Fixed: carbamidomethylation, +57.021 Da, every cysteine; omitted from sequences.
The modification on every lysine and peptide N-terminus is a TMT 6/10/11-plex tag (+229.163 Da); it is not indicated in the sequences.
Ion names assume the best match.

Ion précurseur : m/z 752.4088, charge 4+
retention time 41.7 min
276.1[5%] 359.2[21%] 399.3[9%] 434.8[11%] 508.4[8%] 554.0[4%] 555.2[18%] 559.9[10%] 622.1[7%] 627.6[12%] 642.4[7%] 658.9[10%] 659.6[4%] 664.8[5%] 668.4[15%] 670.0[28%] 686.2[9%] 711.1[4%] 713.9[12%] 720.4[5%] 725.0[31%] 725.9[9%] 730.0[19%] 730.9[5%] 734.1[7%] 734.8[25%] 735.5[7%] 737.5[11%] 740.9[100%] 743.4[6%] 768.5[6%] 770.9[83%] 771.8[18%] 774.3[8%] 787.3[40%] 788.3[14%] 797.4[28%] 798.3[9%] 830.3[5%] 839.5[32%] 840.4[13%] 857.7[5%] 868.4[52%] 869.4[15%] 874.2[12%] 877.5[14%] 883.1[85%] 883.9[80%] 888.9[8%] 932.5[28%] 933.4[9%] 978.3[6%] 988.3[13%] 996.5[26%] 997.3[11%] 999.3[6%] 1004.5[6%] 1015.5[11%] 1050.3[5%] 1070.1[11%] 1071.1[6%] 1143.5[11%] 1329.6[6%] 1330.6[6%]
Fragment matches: y3 359.2, b5^2 399.3, b6^2 434.8, b3 555.2, y14^3 559.9, y11^2 642.4, b4 668.4, b15^3 670.0, y6 686.2, y18^3 or y12-NH3^2 713.9, y19^3 737.5, b17^3 740.9, y13^2 770.9, y7 787.3, y7 iso1 788.3, b5 797.4, b5 iso1 798.3, y14-H2O^2 830.3, y14^2 839.5, b6 868.4, b6 iso1 869.4, y15^2 883.1, y16^2 932.5, y17^2 996.5, y9 999.3, b15^2 1004.5, b7 1015.5, y18^2 1070.1, b8 1143.5, b10 1329.6
Candidates:
#1 LLVLEAFQVSHPCRQPDTPTELRA	99%
Modifications: only the fixed ones | Formula: C130[13C]4H217N36[15N]O39S | Monoisotopic mass: 3005.5960 Da | Precursor mass error: +3.4 ppm | Intensity explained: 65% | Bonds covered: 14 of 23 | From protein: Maleylacetoacetate isomerase (GSTZ1, O43708) | Protein positions: 193-216 | Organism: Homo sapiens

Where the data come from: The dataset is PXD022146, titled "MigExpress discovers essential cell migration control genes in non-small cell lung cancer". Source organism: Homo sapiens. Proteolytic enzyme: trypsin. Instrument: Orbitrap Fusion Lumos (fragmentation by CID). Expect fragment mass errors of up to 0.5 m/z.